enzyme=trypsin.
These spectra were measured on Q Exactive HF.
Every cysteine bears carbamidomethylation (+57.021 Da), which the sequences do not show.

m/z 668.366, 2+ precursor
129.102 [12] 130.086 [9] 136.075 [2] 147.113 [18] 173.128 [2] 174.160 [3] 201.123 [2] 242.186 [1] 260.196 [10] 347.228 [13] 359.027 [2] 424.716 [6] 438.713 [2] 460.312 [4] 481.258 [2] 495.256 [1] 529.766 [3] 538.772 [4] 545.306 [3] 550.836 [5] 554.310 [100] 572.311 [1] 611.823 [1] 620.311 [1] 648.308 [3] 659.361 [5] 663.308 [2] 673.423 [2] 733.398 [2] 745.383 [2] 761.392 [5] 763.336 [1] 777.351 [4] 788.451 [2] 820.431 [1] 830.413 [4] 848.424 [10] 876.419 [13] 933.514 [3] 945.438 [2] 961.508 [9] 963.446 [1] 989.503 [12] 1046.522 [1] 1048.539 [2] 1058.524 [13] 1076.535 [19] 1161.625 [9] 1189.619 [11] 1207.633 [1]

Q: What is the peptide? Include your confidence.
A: LDYRDNVLSIK
How sure: 99%
Other contenders: none

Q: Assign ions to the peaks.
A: [(129.102, "y1-H2O+"), (130.086, "y1-NH3+"), (136.075, "immonium Y"), (147.113, "y1+"), (201.123, "a2+"), (242.186, "y2-H2O+"), (260.196, "y2+"), (347.228, "y3+"), (438.713, "b7++"), (460.312, "y4+"), (495.256, "b8++"), (529.766, "b9-H2O++"), (538.772, "b9++"), (545.306, "y9-H2O++"), (554.310, "y9++"), (611.823, "y10++"), (659.361, "parent-H2O++"), (663.308, "b5+"), (673.423, "y6+"), (777.351, "b6+"), (788.451, "y7+"), (848.424, "a7+"), (876.419, "b7+"), (961.508, "a8+"), (989.503, "b8+"), (1048.539, "a9+"), (1058.524, "b9-H2O+"), (1076.535, "b9+"), (1161.625, "a10+"), (1189.619, "b10+")]

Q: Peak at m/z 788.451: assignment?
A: Ion: y7+. m/z: 788.451. Corresponds to the last 7 residues (DNVLSIK), charge 1+.

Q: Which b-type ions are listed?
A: b5, b6, b7, b8, b9 and b10.